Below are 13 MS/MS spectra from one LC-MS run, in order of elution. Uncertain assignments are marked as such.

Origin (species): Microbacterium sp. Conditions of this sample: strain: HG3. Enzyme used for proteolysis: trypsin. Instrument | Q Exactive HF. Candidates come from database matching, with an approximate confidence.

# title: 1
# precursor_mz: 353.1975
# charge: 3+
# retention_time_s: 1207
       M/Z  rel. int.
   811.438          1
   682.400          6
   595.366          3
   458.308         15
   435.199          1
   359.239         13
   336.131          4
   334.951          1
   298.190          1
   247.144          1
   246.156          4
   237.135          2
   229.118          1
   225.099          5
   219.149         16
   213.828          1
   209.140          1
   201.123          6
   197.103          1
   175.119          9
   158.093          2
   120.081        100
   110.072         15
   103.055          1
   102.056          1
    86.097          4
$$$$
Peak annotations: y1 +R 175.119, y2 +A 246.156, y3 +L 359.239, y4 +V 458.308, y5 +H 595.366, y5^2 298.190, y6 +S 682.400, y7 +E 811.438, b2 +FV 247.144, y1-17 158.093, a2 219.149, int(SH-28) 197.103, int(VE-28) 201.123, int(HV-28) 209.140, int(SH) 225.099, int(VE) 229.118, int(HV) 237.135, imm L/I 86.097, imm E 102.056, imm H 110.072, imm F 120.081
Candidates, best first: {"FVESHVLAR": "fairly high, 90%"}
PTMs: none | Precursor mass error: -0.9 ppm

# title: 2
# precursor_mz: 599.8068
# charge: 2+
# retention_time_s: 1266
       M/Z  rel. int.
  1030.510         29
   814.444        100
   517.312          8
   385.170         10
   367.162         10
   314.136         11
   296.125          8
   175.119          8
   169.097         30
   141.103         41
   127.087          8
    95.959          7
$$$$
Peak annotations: y1 +R 175.119, y5 517.312, y8 +PAE 814.444, y10 +SE 1030.510, b2 +AP 169.097, b4 +SE 385.170, b4-18 367.162, a2 141.103, int(PSE-18) 296.125, int(PSE) 314.136
Candidates, best first: {"APSEPAETIAGR": "fairly high, 90%"}
PTMs: none | Precursor mass error: +0.1 ppm

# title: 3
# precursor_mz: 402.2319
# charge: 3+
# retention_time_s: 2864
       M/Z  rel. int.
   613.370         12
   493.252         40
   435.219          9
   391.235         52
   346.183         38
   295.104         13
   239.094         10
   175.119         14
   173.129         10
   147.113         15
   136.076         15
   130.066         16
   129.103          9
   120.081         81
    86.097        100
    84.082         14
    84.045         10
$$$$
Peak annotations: y1 +R 175.119, y4 +GGG 346.183, y5 +F 493.252, b5 613.370, imm E-18 84.045, imm L/I 86.097, imm F 120.081
Candidates, best first: {"RILETVFGGGR": "fairly high, 90%"}
PTMs: none | Precursor mass error: +1.2 ppm

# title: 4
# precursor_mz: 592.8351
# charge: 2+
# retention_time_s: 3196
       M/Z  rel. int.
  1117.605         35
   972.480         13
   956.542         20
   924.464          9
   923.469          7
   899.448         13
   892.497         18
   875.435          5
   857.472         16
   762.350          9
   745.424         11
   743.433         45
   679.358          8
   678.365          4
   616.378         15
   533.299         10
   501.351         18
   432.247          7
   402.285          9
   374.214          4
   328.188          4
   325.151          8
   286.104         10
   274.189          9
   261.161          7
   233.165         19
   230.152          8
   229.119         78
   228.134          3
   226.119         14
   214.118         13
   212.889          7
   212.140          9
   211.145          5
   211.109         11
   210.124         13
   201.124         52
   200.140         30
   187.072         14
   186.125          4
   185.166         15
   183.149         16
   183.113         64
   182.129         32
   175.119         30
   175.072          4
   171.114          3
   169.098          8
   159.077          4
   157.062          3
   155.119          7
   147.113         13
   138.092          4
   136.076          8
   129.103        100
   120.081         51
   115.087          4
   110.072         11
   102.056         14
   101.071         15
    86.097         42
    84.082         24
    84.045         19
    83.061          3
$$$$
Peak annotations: y1 +K 147.113, y4 +GID 432.247, y5 +T 533.299, y7 +PL 743.433, y8 +N 857.472, y9 +V 956.542, b2 +VE 229.119, b3 +V 328.188, y1-18 129.103, b2-18 211.109, a2 201.124, imm E-18 84.045, imm K-17 84.082, imm L/I 86.097, imm E 102.056
Candidates, best first: {"VEVNPLTGIDK": "fairly high, 90%"}
PTMs: none | Precursor mass error: +9.1 ppm | Protein: Succinate--CoA ligase [ADP-forming] subunit beta (sucC, A0AAD3X1V0)

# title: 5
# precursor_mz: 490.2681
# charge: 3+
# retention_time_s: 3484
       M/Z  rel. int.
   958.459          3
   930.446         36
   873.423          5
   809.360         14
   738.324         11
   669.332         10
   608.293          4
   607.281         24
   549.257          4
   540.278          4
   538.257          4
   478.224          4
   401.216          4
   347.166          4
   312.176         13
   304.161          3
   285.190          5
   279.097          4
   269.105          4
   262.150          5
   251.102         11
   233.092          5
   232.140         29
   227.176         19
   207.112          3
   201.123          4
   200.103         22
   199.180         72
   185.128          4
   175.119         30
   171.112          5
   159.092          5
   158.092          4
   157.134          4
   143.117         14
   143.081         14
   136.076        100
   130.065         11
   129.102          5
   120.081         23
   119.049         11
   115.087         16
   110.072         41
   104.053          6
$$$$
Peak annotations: y1 +R 175.119, y2 +H 312.176, y5 +EVE 669.332, y7 +GF 873.423, y8 +G 930.446, b2 +LI 227.176, y1-17 158.092, a2 199.180, int(AA-28) 115.087, int(AA) 143.081, int(GL-28) 143.117, int(IA-28) 157.134, int(GL) 171.112, int(IA) 185.128, int(AAG) 200.103, imm H 110.072, imm F 120.081
Candidates, best first: {"LIAAGLGGFEVEHR": "fairly high, 90%"}
PTMs: none | Precursor mass error: -0.6 ppm

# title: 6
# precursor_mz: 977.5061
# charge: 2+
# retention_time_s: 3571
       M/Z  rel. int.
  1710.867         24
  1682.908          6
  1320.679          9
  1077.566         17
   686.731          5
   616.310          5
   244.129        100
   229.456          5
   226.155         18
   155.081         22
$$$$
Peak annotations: y3 +PGA 244.129, y14 1320.679, b18 1710.867, b7-18 616.310, int(PG) 155.081, int(PK) 226.155
Candidates, best first: {"GIGSAFTPKPGQGPSNTLPGA": "low, 60%"}

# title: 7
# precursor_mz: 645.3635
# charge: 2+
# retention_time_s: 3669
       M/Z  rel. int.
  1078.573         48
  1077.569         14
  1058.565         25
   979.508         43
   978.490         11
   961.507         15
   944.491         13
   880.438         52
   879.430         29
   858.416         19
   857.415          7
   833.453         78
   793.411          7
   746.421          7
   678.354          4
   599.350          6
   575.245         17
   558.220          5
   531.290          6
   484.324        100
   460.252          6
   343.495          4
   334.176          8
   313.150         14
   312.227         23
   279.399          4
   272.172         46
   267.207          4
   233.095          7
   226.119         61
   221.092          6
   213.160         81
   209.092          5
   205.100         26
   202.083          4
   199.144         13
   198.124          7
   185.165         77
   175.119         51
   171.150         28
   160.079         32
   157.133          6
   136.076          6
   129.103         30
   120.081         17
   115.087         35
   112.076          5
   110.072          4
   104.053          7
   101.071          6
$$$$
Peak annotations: y1 +R 175.119, y4 +GVE 460.252, y5 +A 531.290, y6 +F 678.354, y8 +SN 879.430, y9 +V 978.490, y10 +V 1077.569, b2 +LV 213.160, b3 +V 312.227, a2 185.165, imm F 120.081
Candidates, best first: {"LVVVSNFAGVER": "high, 99%"}
PTMs: none | Precursor mass error: -1.2 ppm
Further peaks fit a co-eluting peptide: MTPQSFDPVLR [z=2] - b2 233.095, y4 484.324, y5 599.350, y6 746.421, y7 833.453, y8 961.507, y9 1058.565

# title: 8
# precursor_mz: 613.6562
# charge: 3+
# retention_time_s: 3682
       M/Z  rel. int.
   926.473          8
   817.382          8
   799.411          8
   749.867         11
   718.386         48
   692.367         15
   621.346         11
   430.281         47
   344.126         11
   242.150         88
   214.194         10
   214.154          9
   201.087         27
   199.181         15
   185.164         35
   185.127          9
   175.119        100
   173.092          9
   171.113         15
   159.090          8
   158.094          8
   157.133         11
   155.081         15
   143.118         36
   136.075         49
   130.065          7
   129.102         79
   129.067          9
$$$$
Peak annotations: y1 +R 175.119, y3 +RV 430.281, y12^2 692.367, y13^2 +D 749.867, y14^2 +V 799.411, b2 +AG 129.067, b3 +I 242.150, y1-17 158.094, a3 214.154, int(GI-28) 143.118, int(GI) 171.113
Candidates, best first: {"AGIVDLEHGIMASDRVR": "fairly high, 90%"}
PTMs: none | Precursor mass error: -0.1 ppm

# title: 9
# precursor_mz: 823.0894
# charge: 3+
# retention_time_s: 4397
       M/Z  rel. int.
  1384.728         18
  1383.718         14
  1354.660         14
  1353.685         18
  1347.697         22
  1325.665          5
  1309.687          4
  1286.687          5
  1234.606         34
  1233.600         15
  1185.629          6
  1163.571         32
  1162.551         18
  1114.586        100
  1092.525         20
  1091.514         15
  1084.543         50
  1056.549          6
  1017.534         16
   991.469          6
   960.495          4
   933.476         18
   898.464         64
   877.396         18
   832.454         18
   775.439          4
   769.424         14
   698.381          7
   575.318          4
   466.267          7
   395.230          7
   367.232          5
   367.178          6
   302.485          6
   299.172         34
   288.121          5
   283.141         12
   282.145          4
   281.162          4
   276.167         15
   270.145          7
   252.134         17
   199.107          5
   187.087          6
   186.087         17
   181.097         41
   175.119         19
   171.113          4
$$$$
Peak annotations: y1 +R 175.119, y2 +T 276.167, y5 +AVE 575.318, y7 +SL 775.439, y8 +G 832.454, y10 +GQ 1017.534, y11 +P 1114.586, y12 +A 1185.629, y13 +T 1286.687, y14 +P 1383.718, b6 698.381, b7 +A 769.424, b8 +E 898.464, b9 +W 1084.543, b12 +PTA 1353.685, y18-17^2 933.476, b10-18 1163.571, a9 1056.549, int(LG) 171.113, int(PT-18) 181.097, int(GQ) 186.087, int(PT) 199.107, int(PTA-18) 252.134, int(PTA) 270.145, int(PGQ) 283.141, y14 isotope 1384.728
Candidates, best first: {"REELGLAEWPTAPGQGSLAVETR": "high, 99%"}
PTMs: none | Precursor mass error: -1.6 ppm

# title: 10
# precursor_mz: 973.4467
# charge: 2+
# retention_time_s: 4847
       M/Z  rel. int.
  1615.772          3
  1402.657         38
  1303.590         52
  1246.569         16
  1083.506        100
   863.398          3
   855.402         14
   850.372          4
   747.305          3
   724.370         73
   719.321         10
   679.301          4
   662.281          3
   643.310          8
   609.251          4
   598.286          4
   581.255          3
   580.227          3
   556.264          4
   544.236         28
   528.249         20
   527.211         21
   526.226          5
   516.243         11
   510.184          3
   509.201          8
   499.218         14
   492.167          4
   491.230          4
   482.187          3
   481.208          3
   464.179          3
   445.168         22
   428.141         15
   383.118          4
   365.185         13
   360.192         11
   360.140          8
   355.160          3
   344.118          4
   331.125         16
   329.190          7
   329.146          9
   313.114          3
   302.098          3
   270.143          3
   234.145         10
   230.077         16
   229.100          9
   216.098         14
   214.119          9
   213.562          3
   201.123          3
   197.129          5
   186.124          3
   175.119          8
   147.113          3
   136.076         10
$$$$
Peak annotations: y1 +K 147.113, y2 +S 234.145, y3 +M 365.185, y4 +Y 528.249, y6 +PV 724.370, y9 +PMM 1083.506, y10 +Y 1246.569, y11 +G 1303.590, y12 +V 1402.657, y14 +NV 1615.772, b2 +TN 216.098, b3 +D 331.125, b4 +N 445.168, b5 +V 544.236, b6 +V 643.310, b8 +GY 863.398, b3-18 313.114, b4-17 428.141, b5-18 526.226, b5-17 527.211, a5 516.243, int(NV-28) 186.124, int(PV) 197.129, int(NV) 214.119, int(PM) 229.100, int(ND) 230.077, int(DNV) 329.146, int(NDN) 344.118, int(PMM) 360.140, int(PVY) 360.192, int(VYMS) 481.208, int(MPVY) 491.230, int(PMMPV) 556.264, int(PMMPVY) 719.321, imm Y 136.076
Candidates, best first: {"TNDNVVGYPMMPVYMSK": "high, 99%"}
PTMs: none | Precursor mass error: +0.2 ppm

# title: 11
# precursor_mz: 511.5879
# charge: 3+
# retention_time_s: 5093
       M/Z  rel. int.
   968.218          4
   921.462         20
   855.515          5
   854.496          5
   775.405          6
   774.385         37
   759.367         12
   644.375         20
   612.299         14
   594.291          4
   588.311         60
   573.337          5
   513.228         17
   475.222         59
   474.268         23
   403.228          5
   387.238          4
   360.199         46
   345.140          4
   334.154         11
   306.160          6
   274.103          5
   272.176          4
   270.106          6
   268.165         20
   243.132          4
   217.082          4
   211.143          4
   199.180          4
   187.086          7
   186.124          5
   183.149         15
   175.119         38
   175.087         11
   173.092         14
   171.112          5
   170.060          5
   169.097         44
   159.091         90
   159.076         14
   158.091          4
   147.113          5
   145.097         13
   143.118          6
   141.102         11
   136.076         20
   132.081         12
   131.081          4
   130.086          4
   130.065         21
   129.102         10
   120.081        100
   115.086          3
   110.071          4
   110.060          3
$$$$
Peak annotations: y1 +R 175.119, y3 +AN 360.199, y4 +D 475.222, y5 +L 588.311, y6 +W 774.385, y7 +F 921.462, b2 +AT 173.092, b4 +GD 345.140, b6 +PA 513.228, b7 +V 612.299, b8 +F 759.367, y1-17 158.091, b7-18 594.291, a2 145.097, int(PA-28) 141.102, int(AV-28) 143.118, int(PA) 169.097, int(AV) 171.112, int(PAV) 268.165, int(GDP) 270.106, int(TGD) 274.103, int(FW-28) 306.160, int(FW) 334.154, imm F 120.081, imm W 159.091
Candidates, best first: {"ATGDPAVFWLDANR": "high, 99%"}
PTMs: none | Precursor mass error: -0.0 ppm
Further peaks fit a co-eluting peptide: ASELIYPIAVAVER [z=3] - b2 159.076, y3 403.228, y4 474.268, y5 573.337, y6 644.375

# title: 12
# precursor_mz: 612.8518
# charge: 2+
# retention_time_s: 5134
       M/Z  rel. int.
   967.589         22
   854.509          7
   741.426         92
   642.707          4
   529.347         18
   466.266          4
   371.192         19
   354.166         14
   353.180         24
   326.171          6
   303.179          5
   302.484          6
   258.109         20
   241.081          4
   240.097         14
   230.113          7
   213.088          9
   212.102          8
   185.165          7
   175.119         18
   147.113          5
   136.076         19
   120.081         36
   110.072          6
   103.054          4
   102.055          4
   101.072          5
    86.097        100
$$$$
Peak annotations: y1 +R 175.119, y3 +AG 303.179, y5 +LL 529.347, y7 +PD 741.426, y8 +L 854.509, y9 +L 967.589, b2 +QE 258.109, b3 +L 371.192, b2-18 240.097, b2-17 241.081, b3-18 353.180, b3-17 354.166, b4-18 466.266, a1 101.072, a2 230.113, int(PD) 213.088, int(LPD) 326.171, imm L/I 86.097, imm E 102.055
Candidates, best first: {"QELLPDLLAGR": "high, 99%"}
PTMs: none | Precursor mass error: +1.4 ppm

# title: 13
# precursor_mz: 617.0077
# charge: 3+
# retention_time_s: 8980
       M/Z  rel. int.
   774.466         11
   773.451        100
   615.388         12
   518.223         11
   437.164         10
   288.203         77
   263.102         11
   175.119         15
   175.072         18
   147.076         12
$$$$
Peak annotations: y1 +R 175.119, y2 +L 288.203, y5 +VID 615.388, y7 +SA 773.451, b2 +SS 175.072, b4 +FD 437.164, b5-18 518.223, a2 147.076, int(FD) 263.102
Candidates, best first: {"SSFDVILNTVSAVIDLR": "fairly high, 90%"}
PTMs: none | Precursor mass error: +1.1 ppm